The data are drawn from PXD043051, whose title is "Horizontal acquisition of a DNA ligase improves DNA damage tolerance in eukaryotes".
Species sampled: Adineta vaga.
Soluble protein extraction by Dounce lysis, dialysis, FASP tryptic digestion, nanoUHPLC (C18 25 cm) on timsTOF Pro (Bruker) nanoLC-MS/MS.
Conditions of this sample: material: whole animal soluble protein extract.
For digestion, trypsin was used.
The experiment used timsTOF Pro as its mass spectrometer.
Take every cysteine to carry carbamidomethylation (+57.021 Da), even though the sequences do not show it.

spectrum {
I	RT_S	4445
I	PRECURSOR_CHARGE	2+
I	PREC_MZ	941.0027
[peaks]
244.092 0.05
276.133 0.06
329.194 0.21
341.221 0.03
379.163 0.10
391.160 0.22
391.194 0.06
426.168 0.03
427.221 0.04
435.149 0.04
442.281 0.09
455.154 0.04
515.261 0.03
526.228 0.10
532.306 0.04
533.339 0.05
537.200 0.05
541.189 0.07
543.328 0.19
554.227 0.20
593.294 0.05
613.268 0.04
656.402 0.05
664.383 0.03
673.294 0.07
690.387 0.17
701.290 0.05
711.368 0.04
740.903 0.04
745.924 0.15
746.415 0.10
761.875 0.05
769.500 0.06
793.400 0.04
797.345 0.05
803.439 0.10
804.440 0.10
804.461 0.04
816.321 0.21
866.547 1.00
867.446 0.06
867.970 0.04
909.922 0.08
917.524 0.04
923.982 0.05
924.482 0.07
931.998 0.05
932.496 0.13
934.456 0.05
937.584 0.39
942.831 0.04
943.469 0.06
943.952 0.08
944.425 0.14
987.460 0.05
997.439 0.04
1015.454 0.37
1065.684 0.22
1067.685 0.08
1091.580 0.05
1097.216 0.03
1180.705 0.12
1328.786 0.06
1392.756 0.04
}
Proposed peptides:
1. FQDYFDKAPLLTIPGR, probability 0.99
Formula: C89H133N21O24
Precursor error: +4.0 ppm
Observed mass: 1879.991 Da
Labelled peaks: internal QD 244.092, b2 276.133, y3 329.194, b3 391.160, internal DYF 426.168, y4 442.281, a4 526.228, y10(2+) 533.339, b4-NH3 537.200, y5 543.328, b4 554.227, y6 656.402, y12(2+) 664.383, b5 701.290, b12-H2O(2+) 711.368, y13(2+) 745.924, y7 769.500, y14(2+) 803.439, b6 816.321, y8 866.547, precursor-H2O(2+) 931.998, precursor-NH3(2+) 932.496, y9 937.584, b7 944.425, a8 987.460, b8-H2O 997.439, b8 1015.454, y10 1065.684, y11 1180.705